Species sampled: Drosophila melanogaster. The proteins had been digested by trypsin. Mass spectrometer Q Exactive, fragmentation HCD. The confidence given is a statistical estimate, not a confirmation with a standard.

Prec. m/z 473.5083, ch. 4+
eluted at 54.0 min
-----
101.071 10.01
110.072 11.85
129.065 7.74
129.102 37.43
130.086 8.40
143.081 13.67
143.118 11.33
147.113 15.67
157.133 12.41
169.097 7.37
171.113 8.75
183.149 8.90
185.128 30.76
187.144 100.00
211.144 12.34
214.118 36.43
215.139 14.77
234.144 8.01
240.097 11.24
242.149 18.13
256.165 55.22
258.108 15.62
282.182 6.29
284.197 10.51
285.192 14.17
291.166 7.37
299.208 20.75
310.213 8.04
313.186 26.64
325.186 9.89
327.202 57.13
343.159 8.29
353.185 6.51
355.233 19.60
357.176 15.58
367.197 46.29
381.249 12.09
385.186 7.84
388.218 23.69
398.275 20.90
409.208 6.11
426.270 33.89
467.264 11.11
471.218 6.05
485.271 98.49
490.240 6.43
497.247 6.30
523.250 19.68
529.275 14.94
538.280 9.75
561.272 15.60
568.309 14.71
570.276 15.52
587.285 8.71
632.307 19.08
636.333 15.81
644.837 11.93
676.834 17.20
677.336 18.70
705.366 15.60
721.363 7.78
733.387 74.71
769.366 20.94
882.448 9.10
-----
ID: LAAAVLGGVEQIHM(+15.99)PPGSK [0.99]
Modifications: oxidation on M14 | Calculated mass: 1890.0033 Da | Mass error: +0.4 ppm | Intensity explained: 68% | Bonds covered: 14 of 18 | From protein: rRNA 2'-O-methyltransferase fibrillarin (Fib, Q9W1V3) | Position in protein: 169-187 | Taxon: Drosophila melanogaster | Precursor neutral mass: 1890.004 Da | Stretches of unproven order: L1-A2, G7-V9, E10-Q11
Identified fragments: [(101.071, "imm Q"), (110.072, "imm H"), (129.102, "y1-H2O"), (130.086, "y1-NH3"), (143.081, "int AA"), (143.118, "int AV-CO"), (147.113, "y1"), (157.133, "a2"), (171.113, "int AV"), (185.128, "b2"), (214.118, "int AAA"), (234.144, "y2"), (240.097, "int EQ-H2O"), (242.149, "int QI"), (256.165, "b3"), (258.108, "int EQ"), (284.197, "int AVL"), (291.166, "y3"), (299.208, "a4"), (313.186, "int AAAV"), (327.202, "b4"), (343.159, "int GGVE"), (353.185, "y7-CH4SO++"), (355.233, "int AAVL"), (357.176, "int VEQ"), (385.186, "y7++"), (388.218, "y4"), (398.275, "a5"), (426.270, "b5"), (467.264, "y5-H2O"), (485.271, "y5"), (497.247, "y9-NH3++"), (538.280, "y10-CH4SO++"), (561.272, "y10-H2O++"), (568.309, "y6-CH4SO"), (570.276, "y10++"), (632.307, "y6"), (644.837, "y13-CH4SO++"), (676.834, "y13++"), (677.336, "y13++ 13C"), (705.366, "y7-CH4SO"), (769.366, "y7"), (882.448, "y8")]